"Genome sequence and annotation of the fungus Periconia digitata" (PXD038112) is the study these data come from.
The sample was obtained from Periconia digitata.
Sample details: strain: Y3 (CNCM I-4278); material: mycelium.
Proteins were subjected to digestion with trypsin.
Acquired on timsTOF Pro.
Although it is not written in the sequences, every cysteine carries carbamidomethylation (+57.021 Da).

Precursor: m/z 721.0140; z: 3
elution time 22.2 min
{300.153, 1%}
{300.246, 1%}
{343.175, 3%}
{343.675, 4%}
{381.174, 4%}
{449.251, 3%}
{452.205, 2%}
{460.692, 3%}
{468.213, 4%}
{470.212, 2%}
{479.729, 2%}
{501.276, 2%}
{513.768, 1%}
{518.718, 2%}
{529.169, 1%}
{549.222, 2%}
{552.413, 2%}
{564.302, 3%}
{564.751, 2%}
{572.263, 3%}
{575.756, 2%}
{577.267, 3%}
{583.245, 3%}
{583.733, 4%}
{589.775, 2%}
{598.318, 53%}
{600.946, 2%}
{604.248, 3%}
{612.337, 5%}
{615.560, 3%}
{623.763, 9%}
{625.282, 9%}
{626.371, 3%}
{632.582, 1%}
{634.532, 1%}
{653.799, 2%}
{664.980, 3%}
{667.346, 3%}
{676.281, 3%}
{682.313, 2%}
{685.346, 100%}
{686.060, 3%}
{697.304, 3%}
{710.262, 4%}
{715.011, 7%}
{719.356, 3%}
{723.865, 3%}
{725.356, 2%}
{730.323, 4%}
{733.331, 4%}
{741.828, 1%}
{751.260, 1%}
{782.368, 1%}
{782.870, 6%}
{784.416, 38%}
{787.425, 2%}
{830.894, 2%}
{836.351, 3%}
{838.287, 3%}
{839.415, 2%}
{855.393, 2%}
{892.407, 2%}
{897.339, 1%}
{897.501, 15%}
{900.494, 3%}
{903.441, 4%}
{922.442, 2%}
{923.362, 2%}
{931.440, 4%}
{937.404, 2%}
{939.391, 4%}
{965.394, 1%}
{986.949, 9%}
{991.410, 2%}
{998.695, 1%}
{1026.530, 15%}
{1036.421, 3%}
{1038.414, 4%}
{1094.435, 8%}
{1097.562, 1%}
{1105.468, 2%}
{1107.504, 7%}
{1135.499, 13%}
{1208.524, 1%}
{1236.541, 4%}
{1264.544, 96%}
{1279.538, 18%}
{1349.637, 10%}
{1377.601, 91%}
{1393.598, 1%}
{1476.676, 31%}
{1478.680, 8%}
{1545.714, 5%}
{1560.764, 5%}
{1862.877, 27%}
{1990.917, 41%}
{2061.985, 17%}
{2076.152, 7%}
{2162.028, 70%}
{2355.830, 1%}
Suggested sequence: VAEGEDSHGGPVELVSPPADAK (near certain, 99%)
Calculated monoisotopic mass: 2160.0335 Da | Explained intensity: 66% | Source protein: tRNA-binding domain-containing protein (PDIGIT_LOCUS1919, A0A9W4XHN4) | Taxon: Periconia digitata | Order not fixed by the main ion series: G4-D6, S7-G10, P18-K22
Fragment assignments: y7 = 685.346, b13 = 1264.544, b14 = 1377.601, y6 = 598.318, y20 = 1990.917, y8 = 784.416, b15 = 1476.676, y21 = 2061.985, y10 = 1026.530, y9 = 897.501, b12 = 1135.499, b13-H2O^2+ = 623.763, y20-H2O^2+ = 986.949, parent-H2O^3+ = 715.011, a12 = 1107.504, b16-H2O = 1545.714, y16 = 1560.764, b10 = 939.391, b5-H2O = 468.213, y19^2+ = 931.440, a13 = 1236.541, internal PPAD = 381.174, y9^2+ = 449.251, b6-H2O = 583.245, y7^2+ = 343.175, y7-H2O = 667.346, b11 = 1036.421, b17^2+ = 830.894, b11^2+ = 518.718, y19-H2O^2+ = 922.442, y5 = 501.276, b3 = 300.153, b16^2+ = 782.368, y10^2+ = 513.768